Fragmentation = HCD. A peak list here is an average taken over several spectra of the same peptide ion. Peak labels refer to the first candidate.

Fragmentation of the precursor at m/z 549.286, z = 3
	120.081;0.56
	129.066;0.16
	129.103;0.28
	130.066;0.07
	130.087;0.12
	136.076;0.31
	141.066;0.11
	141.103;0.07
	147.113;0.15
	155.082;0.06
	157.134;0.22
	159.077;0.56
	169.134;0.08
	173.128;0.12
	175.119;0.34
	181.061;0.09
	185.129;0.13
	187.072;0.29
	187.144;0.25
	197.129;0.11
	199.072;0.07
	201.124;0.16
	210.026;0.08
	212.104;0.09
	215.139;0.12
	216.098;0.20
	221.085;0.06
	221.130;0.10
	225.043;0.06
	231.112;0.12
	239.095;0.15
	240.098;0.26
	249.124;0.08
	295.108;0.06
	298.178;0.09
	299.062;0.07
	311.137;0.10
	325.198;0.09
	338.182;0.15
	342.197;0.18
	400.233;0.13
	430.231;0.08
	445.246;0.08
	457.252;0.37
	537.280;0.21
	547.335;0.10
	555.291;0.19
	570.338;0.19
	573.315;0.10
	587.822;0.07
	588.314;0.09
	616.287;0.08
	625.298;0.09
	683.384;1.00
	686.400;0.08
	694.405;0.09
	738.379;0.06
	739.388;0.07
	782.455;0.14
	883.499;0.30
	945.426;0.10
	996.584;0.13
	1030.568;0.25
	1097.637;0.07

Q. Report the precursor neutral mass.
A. Taking the proton mass 1.00728 off the m/z and then multiplying by 3 gives 1644.836 Da.

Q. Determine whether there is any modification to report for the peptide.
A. Yes. To be listed: cyclisation to pyroglutamate on Q1.

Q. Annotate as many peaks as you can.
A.
- 175.119: y1
- 400.233: y3
- 457.252: y4
- 570.338: y5
- 1030.568: y9
- 240.098: b2
- 311.137: b3
- 616.287: b6
- 945.426: b9-H2O
- 212.104: a2
- 136.076: imm Y

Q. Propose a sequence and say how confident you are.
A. Q(pyro)QAPAHPYSLLGPQR
Est. probability: 0.95
Another precursor seems to contribute: DASQFTLTVPARPDK, charge 3, m/z 549.29; its peaks: y1 147.113, b2 187.072, y6 683.384, y7 782.455, y8 883.499, y9 996.584, y10 1097.637